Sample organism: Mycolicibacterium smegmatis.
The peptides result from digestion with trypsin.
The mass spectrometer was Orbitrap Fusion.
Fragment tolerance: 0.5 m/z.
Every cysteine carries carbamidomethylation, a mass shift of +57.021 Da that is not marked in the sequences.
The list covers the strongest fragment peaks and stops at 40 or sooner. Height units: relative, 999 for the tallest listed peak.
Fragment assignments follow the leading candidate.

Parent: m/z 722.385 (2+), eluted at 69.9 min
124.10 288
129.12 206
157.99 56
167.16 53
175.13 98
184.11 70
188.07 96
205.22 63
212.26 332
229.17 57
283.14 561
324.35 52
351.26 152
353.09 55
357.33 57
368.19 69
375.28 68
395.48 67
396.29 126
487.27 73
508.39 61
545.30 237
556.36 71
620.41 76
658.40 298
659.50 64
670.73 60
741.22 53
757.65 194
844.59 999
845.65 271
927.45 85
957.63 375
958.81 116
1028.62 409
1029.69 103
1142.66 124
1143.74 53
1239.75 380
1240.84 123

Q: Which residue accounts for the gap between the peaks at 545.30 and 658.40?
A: They sit 113.10 apart, and that matches leucine or isoleucine (L/I) (residue mass 113.08).

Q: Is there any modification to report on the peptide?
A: Yes. Mods: oxidation on M2.

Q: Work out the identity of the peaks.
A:
- 175.13: y1+ +R
- 375.28: y3+ +AE
- 545.30: y5+ +AV
- 658.40: y6+ +L
- 757.65: y7+ +V
- 844.59: y8+ +S
- 957.63: y9+ +I
- 1028.62: y10+ +A
- 1142.66: y11+ +N
- 1239.75: y12+ +P
- 620.41: y12++
- 205.22: b2+ +GM[Oxidation]
- 487.27: b5+ +PNA
- 357.33: y3-H2O+
- 188.07: b2-NH3+
- 659.50: y6+ iso1
- 845.65: y8+ iso1
- 958.81: y9+ iso1
- 1029.69: y10+ iso1
- 1143.74: y11+ iso1
- 1240.84: y12+ iso1

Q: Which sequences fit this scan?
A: {"GM[Oxidation]PNAISVLAVAER": "99%"}

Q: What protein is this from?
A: Fructose-1,6-bisphosphatase (glpX, I7FJN7), residues 123 to 136.

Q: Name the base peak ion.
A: It is y8+ at m/z 844.59: the last 8 residues (SVLAVAER), charge 1+.

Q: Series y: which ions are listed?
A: y1, y3, y5, y6, y7, y8, y9, y10, y11 and y12.

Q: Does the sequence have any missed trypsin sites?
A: Count: 0.